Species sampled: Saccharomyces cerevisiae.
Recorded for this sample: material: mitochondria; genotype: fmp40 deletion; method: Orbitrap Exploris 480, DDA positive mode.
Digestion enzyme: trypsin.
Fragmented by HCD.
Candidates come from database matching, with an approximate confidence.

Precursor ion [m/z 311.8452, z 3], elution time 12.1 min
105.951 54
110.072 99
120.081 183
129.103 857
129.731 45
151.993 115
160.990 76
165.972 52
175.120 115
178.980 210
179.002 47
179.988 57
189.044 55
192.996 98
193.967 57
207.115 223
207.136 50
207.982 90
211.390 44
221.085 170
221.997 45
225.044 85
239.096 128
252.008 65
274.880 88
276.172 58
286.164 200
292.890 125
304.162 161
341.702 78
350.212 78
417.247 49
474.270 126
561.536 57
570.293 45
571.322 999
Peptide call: SFKPGIER (99%)
Calculated mass: 932.5080 Da
Intensity explained: 45%
From protein: ATPase expression protein 2, mitochondrial (AEP2, P22136)
Position in protein: 476-483
Order taken from the database: S1-F2
Fragment assignments:
* 120.081 = imm F
* 175.120 = y1
* 207.115 = a2
* 276.172 = FK internal
* 286.164 = y5 2+
* 304.162 = y2
* 341.702 = y6-NH3 2+
* 350.212 = y6 2+
* 417.247 = y3
* 474.270 = y4
* 571.322 = y5